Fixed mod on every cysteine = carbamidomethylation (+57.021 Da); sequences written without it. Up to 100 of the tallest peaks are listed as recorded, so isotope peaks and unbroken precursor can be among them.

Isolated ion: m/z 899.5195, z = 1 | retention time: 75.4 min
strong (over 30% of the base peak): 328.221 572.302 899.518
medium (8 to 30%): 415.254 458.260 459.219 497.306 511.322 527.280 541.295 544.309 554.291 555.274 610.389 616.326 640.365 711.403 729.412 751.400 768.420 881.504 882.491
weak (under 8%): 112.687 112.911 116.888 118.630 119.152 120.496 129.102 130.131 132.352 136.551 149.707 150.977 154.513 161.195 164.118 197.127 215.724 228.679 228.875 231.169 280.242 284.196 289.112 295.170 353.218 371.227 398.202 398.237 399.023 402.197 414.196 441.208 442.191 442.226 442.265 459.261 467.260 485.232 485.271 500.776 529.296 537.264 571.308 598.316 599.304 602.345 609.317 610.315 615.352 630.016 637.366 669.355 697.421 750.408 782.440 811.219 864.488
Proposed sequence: GLISNSPVL
Conf.: 0.99
Theoretical neutral mass: 898.5124 Da | Intensity explained: 69% | Backbone bonds with an ion: 7 of 8 | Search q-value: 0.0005 | Precursor neutral mass: 898.512 Da | Residues the ladder does not order: G1-L2
Marked peaks:
* 197.13 = internal PV
* 231.17 = y2
* 284.20 = b3
* 289.11 = internal SNS
* 328.22 = y3
* 353.22 = b4-18
* 371.23 = b4
* 398.20 = internal NSPV
* 402.20 = internal ISNS
* 415.25 = y4
* 467.26 = b5-18
* 485.27 = b5
* 529.30 = y5
* 544.31 = a6
* 554.29 = b6-18
* 555.27 = b6-17
* 572.30 = b6
* 598.32 = y6-18
* 599.30 = y6-17
* 616.33 = y6
* 669.36 = b7
* 711.40 = y7-18
* 729.41 = y7
* 750.41 = b8-18
* 751.40 = b8-17
* 768.42 = b8
* 881.50 = p-18
* 882.49 = p-17
* 899.52 = p

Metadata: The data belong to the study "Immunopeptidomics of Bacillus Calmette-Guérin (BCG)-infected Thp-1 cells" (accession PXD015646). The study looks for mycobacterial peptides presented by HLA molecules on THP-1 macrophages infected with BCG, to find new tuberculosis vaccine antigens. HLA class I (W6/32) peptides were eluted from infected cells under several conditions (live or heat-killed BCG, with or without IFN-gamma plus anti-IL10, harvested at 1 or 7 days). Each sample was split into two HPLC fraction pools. Sample details: organism: Homo sapiens infected with Mycobacterium bovis BCG; strain: THP-1; material: macrophage-like cells (PMA-differentiated); treatment: infection with BCG-GFP; extract: HLA class I-bound peptides (W6/32 immunoprecipitation); fraction: pooled odd HPLC fractions. Sample preparation did not include digestion with a protease. The instrument in this experiment was Orbitrap Fusion Lumos.